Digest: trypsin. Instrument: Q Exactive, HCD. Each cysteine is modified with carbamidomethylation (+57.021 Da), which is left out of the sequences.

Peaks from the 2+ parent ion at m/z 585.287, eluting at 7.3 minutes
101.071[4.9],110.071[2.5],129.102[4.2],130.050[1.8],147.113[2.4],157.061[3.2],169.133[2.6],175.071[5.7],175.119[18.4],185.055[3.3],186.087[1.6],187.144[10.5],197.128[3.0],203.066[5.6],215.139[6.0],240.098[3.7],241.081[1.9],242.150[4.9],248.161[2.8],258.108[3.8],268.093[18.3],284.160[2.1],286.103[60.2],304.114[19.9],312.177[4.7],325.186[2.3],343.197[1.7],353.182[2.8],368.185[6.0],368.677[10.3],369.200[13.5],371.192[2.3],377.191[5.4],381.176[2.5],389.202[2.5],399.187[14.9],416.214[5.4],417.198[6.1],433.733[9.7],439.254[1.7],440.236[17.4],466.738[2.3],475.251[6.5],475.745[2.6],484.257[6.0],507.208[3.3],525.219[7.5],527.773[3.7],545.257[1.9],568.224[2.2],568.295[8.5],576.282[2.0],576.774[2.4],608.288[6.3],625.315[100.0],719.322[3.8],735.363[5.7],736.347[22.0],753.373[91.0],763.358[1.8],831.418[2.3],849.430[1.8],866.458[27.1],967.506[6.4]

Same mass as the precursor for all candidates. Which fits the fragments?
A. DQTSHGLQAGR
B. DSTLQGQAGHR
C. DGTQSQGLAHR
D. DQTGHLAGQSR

Option B: DSTLQGQAGHR. Per candidate, the matched b and y ions number 2 for A, 17 for B, 3 for C and 2 for D.

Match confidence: 99%
Fragment annotation: 101.071 immonium Q, 110.071 immonium H, 175.071 a2, 175.119 y1, 185.055 b2-18, 186.087 internal QG, 187.144 internal TL-28, 197.128 internal TL-18, 203.066 b2, 215.139 internal TL, 242.150 internal LQ, 286.103 b3-18, 304.114 b3, 312.177 y2, 325.186 internal TLQ-18, 343.197 internal TLQ, 368.677 y7-17^2+, 369.200 y3, 377.191 y7^2+, 389.202 a4, 399.187 b4-18, 417.198 b4, 433.733 y8^2+, 440.236 y4, 475.251 y9-18^2+, 475.745 y9-17^2+, 484.257 y9^2+, 527.773 y10^2+, 545.257 b5, 568.295 y5, 576.282 p-18^2+, 576.774 p-17^2+, 608.288 y6-17, 625.315 y6, 736.347 y7-17, 753.373 y7, 849.430 y8-17, 866.458 y8, 967.506 y9